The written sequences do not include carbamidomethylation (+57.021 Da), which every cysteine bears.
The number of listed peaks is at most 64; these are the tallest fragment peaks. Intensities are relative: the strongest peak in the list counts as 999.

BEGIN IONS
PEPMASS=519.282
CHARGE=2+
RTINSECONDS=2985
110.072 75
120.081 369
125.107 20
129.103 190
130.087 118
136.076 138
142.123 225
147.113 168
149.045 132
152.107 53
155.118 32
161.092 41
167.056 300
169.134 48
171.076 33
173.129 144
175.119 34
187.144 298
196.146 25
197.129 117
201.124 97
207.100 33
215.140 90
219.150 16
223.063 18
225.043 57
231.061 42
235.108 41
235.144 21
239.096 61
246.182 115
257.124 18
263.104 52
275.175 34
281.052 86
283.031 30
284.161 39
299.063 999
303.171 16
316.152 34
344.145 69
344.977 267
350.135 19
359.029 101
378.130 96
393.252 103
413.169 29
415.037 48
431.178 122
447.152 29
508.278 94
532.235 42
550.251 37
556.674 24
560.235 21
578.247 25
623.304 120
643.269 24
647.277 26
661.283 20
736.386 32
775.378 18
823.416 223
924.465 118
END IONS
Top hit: ITSIDDFVK, 0.99
Modifications: none
Elemental formula: C47H76N10O16
Calculated mass: 1036.5441 Da
Share of listed intensity explained: 41%
Order not shown by the fragments: none
Fragment matches:
  120.081 immonium F
  129.103 y1-H2O
  130.087 y1-NH3
  147.113 y1
  187.144 a2
  197.129 b2-H2O
  215.140 b2
  246.182 y2
  284.161 b3-H2O
  316.152 int(SID)
  344.145 int(IDD)
  378.130 int(DDF)
  393.252 y3
  431.178 int(SIDD)
  508.278 y4
  623.304 y5
  736.386 y6
  823.416 y7
  924.465 y8

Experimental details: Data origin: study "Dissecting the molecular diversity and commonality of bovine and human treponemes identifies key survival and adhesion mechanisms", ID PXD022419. The sample: material: cell pellet. The protease here was trypsin. MS/MS acquired on Q Exactive.